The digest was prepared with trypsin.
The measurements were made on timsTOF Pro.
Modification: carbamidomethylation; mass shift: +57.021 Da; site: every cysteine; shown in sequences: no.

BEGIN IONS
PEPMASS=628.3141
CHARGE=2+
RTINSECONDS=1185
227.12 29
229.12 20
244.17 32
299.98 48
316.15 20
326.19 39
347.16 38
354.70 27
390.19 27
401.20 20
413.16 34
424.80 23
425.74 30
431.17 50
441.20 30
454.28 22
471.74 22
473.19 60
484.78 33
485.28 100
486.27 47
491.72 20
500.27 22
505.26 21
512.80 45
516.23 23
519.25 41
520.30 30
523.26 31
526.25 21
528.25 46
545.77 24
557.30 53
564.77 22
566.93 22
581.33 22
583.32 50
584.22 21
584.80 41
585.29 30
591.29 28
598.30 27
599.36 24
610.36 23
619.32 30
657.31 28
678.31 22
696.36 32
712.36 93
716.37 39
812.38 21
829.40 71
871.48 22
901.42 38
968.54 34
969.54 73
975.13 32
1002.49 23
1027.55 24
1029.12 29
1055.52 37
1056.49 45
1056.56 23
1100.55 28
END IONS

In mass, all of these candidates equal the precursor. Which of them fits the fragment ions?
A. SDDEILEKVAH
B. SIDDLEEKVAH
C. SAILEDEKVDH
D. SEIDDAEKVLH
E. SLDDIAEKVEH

Which one? B, SIDDLEEKVAH.

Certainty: 0.99
Ions assigned: y2 at 227.12, b3 at 316.15, y3 at 326.19, b4-H2O at 413.16, b4 at 431.17, y4 at 454.28, internal DDLE at 473.19, internal LEEK at 500.27, y9-H2O²⁺ at 519.25, b5-H2O at 526.25, y9²⁺ at 528.25, y5 at 583.32, y10²⁺ at 584.80, p-H2O²⁺ at 619.32, y6 at 712.36, y9 at 1055.52, b10 at 1100.55